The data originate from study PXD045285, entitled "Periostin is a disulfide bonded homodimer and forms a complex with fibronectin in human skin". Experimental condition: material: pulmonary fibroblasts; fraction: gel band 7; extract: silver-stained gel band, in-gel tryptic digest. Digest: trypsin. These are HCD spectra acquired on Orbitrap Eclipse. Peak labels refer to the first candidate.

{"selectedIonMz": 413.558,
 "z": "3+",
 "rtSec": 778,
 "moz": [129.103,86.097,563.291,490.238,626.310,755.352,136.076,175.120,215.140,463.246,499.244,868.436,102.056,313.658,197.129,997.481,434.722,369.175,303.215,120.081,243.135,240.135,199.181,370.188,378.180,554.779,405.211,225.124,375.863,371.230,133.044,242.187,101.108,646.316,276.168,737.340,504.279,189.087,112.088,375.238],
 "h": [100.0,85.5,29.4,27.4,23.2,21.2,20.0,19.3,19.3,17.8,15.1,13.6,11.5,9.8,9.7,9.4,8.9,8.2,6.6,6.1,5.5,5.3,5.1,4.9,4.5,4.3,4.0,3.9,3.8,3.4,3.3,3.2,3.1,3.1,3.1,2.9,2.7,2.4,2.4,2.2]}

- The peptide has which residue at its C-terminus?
  Arginine, R.

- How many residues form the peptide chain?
  Peptide length = 9 residues.

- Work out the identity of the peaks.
  175.120 [y1 +R], 303.215 [y2 +K], 463.246 [y3 +C[Carbamidomethyl]], 626.310 [y4 +Y], 313.658 [y4 2+], 755.352 [y5 +E], 378.180 [y5 2+], 868.436 [y6 +L], 434.722 [y6 2+], 997.481 [y7 +E], 499.244 [y7 2+], 563.291 [y8 2+ +K], 375.863 [y8 3+], 242.187 [b2 +LK], 371.230 [b3 +E], 737.340 [y5-H2O], 369.175 [y5-H2O 2+], 490.238 [y7-H2O 2+], 554.779 [y8-NH3 2+], 215.140 [EL-CO internal], 225.124 [EL-H2O internal], 243.135 [EL internal], 86.097 [Imm-L/I], 101.108 [Imm-K], 102.056 [Imm-E], 112.088 [Imm-R-NH3], 133.044 [Imm-C(cam)], 136.076 [Imm-Y]

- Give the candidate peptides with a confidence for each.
  #1 LKELEYC[Carbamidomethyl]KR (99%)